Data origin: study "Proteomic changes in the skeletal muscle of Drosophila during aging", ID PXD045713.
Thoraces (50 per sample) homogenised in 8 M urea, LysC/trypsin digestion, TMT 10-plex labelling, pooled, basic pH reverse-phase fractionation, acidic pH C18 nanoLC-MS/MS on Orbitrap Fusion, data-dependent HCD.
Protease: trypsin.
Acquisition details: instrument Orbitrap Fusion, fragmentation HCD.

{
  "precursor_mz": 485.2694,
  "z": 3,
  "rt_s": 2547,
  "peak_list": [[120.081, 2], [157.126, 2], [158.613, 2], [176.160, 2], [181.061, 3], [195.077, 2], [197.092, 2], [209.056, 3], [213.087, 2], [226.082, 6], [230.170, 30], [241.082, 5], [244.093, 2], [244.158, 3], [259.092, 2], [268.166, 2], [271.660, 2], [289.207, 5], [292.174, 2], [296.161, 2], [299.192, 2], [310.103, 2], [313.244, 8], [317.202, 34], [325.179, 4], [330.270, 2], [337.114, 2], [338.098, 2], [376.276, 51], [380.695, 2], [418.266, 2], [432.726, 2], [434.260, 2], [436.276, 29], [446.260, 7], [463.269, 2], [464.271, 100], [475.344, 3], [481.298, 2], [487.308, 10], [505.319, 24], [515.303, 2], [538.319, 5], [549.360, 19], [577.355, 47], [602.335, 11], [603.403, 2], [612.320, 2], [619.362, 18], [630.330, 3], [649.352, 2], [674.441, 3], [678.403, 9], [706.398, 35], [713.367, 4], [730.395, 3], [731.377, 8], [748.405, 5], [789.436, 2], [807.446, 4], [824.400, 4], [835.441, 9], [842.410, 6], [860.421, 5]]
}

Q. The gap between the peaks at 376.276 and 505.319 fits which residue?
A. Between the peaks lies a gap of 129.043, matching glutamate (E), for which the residue mass is 129.043.

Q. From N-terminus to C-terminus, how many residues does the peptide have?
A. Length: 8 residues.

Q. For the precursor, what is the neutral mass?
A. The calculation (m/z − 1.00728) × 3 returns 1452.786 Da.

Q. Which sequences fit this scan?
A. [TMT6plex]-SFIEENEK[TMT6plex] - 0.99

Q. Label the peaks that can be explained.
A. 120.08 (immonium F), 226.08 (EN-H2O internal), 230.17 (cleaved tag), 241.08 (EE-H2O internal), 244.09 (EN internal), 244.16 (y2-H2O 2+), 259.09 (EE internal), 289.21 (a1), 317.20 (b1), 376.28 (y1), 436.28 (a2), 446.26 (b2-H2O), 464.27 (b2), 487.31 (y2-H2O), 505.32 (y2), 549.36 (a3), 577.36 (b3), 602.34 (y3-NH3), 619.36 (y3), 678.40 (a4), 706.40 (b4), 730.40 (y4-H2O), 731.38 (y4-NH3), 748.41 (y4), 807.45 (a5), 835.44 (b5), 860.42 (y5-NH3)

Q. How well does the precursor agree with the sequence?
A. Error -0.2 ppm vs. calculated m/z 485.2695.